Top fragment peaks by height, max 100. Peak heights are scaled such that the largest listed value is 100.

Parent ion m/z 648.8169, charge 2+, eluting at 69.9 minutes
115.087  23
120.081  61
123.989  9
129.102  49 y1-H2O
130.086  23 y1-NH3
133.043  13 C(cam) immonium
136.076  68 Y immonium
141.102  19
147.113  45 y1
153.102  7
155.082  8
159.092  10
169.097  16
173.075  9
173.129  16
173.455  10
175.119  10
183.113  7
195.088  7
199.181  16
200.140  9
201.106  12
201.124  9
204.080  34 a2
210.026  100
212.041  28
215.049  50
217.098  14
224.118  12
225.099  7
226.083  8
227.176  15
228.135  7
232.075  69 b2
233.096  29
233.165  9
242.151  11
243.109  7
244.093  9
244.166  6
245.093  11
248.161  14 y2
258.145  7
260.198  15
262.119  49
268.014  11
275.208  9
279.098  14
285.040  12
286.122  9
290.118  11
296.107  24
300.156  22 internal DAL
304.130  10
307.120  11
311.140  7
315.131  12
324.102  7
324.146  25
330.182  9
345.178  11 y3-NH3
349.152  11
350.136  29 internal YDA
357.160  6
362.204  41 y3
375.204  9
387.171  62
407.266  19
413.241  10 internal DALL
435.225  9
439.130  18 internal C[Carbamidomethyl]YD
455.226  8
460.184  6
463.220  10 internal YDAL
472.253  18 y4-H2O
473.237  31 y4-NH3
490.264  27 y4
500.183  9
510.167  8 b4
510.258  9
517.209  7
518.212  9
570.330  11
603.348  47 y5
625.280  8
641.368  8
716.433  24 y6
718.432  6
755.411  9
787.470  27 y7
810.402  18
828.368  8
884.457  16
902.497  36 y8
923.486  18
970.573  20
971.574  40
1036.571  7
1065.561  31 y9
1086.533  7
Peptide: AC[Carbamidomethyl]YDALLQNTK - very strong, 99%
Modified residues: carbamidomethylation on C2
Calculated mass: 1295.6180 Da
Mass error: +1.0 ppm
Share of listed intensity explained: 38%
Bonds covered: 9 of 10
Protein: Uncharacterized protein (HMPREF0397_0777, D5RC42)
Position in protein: 214-224
Species: Fusobacterium nucleatum
Precursor neutral mass: 1295.619 Da
Stretches of unproven order: A1-C2

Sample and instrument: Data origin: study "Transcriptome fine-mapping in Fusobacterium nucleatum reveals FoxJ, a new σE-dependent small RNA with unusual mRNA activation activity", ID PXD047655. Sample origin: Fusobacterium nucleatum subsp. nucleatum ATCC 23726. Sample conditions: strain: ATCC 23726; material: cells; genome: NZ_CP028109.1. Proteins were digested with trypsin. Acquisition details: instrument Orbitrap Fusion, fragmentation HCD.